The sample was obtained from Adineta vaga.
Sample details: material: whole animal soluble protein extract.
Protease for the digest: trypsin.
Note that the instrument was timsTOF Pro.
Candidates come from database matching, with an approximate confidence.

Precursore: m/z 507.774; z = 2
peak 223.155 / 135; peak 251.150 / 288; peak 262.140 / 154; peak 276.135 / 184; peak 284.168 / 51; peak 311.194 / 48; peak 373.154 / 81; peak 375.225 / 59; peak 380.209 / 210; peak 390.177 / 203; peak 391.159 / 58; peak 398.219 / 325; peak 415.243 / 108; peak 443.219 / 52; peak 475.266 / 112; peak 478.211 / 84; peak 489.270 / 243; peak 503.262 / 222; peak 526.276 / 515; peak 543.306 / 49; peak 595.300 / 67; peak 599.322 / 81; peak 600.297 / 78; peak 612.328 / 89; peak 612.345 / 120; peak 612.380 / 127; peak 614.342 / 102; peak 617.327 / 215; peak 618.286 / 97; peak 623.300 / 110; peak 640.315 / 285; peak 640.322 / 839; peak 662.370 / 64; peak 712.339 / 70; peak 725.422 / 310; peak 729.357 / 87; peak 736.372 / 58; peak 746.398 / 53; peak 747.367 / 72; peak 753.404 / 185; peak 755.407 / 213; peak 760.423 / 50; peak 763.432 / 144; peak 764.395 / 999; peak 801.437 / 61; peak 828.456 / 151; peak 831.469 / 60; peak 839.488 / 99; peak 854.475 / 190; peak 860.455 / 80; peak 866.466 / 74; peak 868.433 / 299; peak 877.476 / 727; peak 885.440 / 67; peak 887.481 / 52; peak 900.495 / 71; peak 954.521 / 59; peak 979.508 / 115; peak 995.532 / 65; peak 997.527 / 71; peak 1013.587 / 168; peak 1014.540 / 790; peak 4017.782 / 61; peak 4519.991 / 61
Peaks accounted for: y2 at 262.14, y3 at 375.23, y4 at 489.27, y5 at 617.33, y6 at 764.40, y7 at 877.48, b2 at 251.15, b3 at 398.22, b4 at 526.28, b5 at 640.32, b6 at 753.40, b7 at 868.43, y5-18 at 599.32, y5-17 at 600.30, y6-17 at 747.37, y7-17 at 860.46, b3-18 at 380.21, b5-17 at 623.30, b6-17 at 736.37, a2 at 223.16, a5 at 612.33, precursor at 1014.54, internal-FQ at 276.14, internal-FQN at 390.18, internal-LFQN at 503.26
Suggested sequence: HLFQNIDK
How sure: 99%
Mods: none | Elemental formula: C46H71N13O13 | Calculated mass: 1013.5294 Da | Share of listed intensity explained: 65% | Cleavages seen: 7 of 7 | Neutral mass: 1013.533 Da | Order not shown by the fragments: none